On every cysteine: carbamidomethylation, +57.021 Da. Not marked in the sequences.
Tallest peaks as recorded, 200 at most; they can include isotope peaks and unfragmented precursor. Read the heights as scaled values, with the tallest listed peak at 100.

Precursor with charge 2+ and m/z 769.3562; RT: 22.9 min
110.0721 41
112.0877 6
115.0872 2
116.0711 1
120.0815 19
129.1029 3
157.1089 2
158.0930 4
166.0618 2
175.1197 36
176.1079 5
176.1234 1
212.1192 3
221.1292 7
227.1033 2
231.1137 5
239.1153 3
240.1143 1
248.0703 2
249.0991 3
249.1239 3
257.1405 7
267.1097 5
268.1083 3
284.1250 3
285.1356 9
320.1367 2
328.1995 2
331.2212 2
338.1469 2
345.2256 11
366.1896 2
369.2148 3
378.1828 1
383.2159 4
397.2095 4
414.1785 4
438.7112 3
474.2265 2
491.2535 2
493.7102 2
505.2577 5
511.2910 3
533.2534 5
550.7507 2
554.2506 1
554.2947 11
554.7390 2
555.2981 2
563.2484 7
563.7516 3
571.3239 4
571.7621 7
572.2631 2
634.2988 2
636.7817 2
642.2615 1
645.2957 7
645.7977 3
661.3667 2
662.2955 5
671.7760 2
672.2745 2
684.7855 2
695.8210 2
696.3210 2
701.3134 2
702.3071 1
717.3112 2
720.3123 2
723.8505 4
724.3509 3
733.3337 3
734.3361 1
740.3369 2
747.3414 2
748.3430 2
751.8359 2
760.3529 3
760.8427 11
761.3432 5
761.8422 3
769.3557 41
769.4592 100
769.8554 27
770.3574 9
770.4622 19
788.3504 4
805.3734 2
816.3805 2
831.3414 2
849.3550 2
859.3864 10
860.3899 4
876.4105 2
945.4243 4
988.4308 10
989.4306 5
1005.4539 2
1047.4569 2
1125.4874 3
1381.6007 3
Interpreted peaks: 110.07 immonium H; 769.36 parent++; 175.12 y1; 769.86 parent++ 13C; 120.08 immonium F; 760.84 parent-NH3++; 859.39 y7-NH3; 988.43 y8-NH3; 770.36 parent++ 13C2; 285.14 internal-FH; 571.76 y9++; 257.14 internal-FH-CO; 221.13 a2; 563.25 y9-NH3++; 645.30 y10++; 112.09 immonium R-NH3; 662.30 b5; 761.34 parent-NH3++ 13C; 505.26 a4; 267.11 internal-HE; 231.11 b2-H2O; 989.43 y8-NH3 13C; 533.25 b4; 158.09 y1-NH3; 414.18 internal-FHE; 788.35 y6-NH3; 860.39 y7-NH3 13C; 249.10 internal-HE-H2O; 760.35 parent-H2O++; 563.75 y9-NH3++ 13C; 249.12 b2; 645.80 y10++ 13C; 239.12 internal-HE-CO; 438.71 y7++; 733.33 b6; 1125.49 y9-NH3; 761.84 parent-NH3++ 13C2; 636.78 y10-NH3++; 695.82 y11++; 634.30 a5; 474.23 y3-NH3; 717.31 y5-NH3; 572.26 y9++ 13C; 876.41 y7; 157.11 y1-H2O; 696.32 y11++ 13C; 491.25 y3; 1005.45 y8; 1047.46 b9; 338.15 internal-HEA; 320.14 internal-HEA-H2O; 331.22 y2; 805.37 y6; 734.34 b6 13C; 378.18 b3-H2O; 176.12 y1 13C
Proposed peptides: {"FTFHEAANECRR": "99%"}
Modifications: only the fixed ones
Molecular formula: C65H96N22O20S
Calculated mass: 1536.6892 Da
Mass error: +5.6 ppm
Matched intensity: 61%
Backbone bonds with an ion: 9 of 11
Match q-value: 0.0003
Protein: Aggrecan core protein (ACAN, F7C3C6)
Location: 264-275
Neutral mass: 1536.698 Da
Residues whose order the peaks leave open: A7-E9

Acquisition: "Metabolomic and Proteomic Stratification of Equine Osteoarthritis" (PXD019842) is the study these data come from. The sample derives from Equus caballus. Conditions of this sample: material: synovial fluid; extract: native (no depletion). Peptides were generated by digestion with trypsin. What were the spectra measured on? Q Exactive.